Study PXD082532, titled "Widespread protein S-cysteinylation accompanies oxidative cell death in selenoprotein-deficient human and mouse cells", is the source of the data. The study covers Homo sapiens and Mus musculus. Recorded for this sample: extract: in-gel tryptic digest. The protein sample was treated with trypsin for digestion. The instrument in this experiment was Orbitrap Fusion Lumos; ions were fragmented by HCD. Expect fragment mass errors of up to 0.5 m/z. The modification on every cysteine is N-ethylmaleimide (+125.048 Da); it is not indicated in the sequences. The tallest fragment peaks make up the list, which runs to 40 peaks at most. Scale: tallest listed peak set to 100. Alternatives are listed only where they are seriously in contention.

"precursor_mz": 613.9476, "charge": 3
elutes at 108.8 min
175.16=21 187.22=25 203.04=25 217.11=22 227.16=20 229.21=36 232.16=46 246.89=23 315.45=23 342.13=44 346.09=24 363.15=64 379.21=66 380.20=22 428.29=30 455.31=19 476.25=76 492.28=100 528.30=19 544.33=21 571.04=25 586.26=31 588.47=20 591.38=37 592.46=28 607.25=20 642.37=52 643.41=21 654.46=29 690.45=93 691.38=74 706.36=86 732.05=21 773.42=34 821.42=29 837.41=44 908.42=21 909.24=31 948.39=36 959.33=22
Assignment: LDLMDAGTDAMDVLM(+15.99)GR, probability 80%; else LDLMDAGTDAM(+15.99)DVLMGR, probability 20%
Localization is not certain.
Neutral mass: 1838.821 Da
Matched peaks (first sequence): y1 at 175.16; b2 at 229.21; y2 at 232.16; y4²⁺ at 246.89; b3 at 342.13; y3 at 379.21; y3 isotope at 380.20; y4 at 492.28; y5 at 591.38; y6 at 706.36; y7 at 837.41; y8 at 908.42